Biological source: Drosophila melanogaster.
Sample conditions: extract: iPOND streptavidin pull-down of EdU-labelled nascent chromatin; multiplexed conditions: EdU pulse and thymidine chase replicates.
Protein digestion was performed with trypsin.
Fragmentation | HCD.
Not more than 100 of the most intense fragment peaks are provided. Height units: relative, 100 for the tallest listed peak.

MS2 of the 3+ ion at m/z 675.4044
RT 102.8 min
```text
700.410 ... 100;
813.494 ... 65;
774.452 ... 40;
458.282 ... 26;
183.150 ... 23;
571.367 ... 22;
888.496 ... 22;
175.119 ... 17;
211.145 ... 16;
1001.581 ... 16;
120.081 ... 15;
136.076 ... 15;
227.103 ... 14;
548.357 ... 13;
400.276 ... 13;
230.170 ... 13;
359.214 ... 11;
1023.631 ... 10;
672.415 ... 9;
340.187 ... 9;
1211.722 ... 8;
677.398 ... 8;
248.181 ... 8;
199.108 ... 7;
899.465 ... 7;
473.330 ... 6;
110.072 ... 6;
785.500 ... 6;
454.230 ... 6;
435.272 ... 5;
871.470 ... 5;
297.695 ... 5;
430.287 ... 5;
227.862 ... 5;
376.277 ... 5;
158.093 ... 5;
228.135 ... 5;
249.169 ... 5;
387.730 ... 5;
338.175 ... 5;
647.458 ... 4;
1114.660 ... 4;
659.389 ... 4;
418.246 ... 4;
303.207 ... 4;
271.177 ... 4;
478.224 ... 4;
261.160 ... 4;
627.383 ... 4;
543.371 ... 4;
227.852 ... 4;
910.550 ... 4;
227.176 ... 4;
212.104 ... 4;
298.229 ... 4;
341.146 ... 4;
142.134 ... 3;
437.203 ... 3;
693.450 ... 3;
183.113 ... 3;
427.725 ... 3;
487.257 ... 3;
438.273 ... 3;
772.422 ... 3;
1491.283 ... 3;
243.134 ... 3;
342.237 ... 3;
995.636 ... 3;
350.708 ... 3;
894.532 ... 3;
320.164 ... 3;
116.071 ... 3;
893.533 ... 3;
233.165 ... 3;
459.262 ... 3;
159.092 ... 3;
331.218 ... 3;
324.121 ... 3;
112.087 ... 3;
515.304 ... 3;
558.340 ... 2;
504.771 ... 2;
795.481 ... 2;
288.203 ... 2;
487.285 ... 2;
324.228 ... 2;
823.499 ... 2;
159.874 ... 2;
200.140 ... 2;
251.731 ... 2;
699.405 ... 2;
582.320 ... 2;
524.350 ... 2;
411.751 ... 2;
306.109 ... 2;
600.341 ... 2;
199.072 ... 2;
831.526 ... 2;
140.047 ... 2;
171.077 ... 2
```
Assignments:
* 175.119 = y1
* 288.203 = y2
* 435.272 = y3
* 548.357 = y4
* 677.398 = y5
* 774.452 = y6
* 387.730 = y6++
* 888.496 = y7
* 1001.581 = y8
* 1114.660 = y9
* 1211.722 = y10
* 359.214 = b1
* 458.282 = b2
* 571.367 = b3
* 700.410 = b4
* 813.494 = b5
* 910.550 = b6
* 1023.631 = b7
* 158.093 = y1-NH3
* 271.177 = y2-NH3
* 418.246 = y3-NH3
* 659.389 = y5-H2O
* 871.470 = y7-NH3
* 795.481 = b5-H2O
* 331.218 = a1
* 430.287 = a2
* 543.371 = a3
* 672.415 = a4
* 785.500 = a5
* 995.636 = a7
* 183.150 = LP-CO internal
* 199.108 = PE-CO internal
* 200.140 = LN-CO internal
* 211.145 = LP internal
* 212.104 = NP internal
* 227.103 = PE internal
* 227.176 = LL internal
* 228.135 = LN internal
* 233.165 = LF-CO internal
* 243.134 = IE internal
* 261.160 = LF internal
* 324.228 = LPL internal
* 340.187 = ELP internal
* 341.146 = NPE internal
* 438.273 = PLLN internal
* 454.230 = LNPE internal
* 487.257 = PELF internal
* 600.341 = PELFL internal
* 112.087 = Imm-R-NH3
* 120.081 = Imm-F
* 230.170 = cleaved tag
Peptide: [TMT6plex]-EVIELPLLNPELFLR
Confidence: confident
Matched intensity: 76%
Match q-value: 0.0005
Neutral mass: 2023.191 Da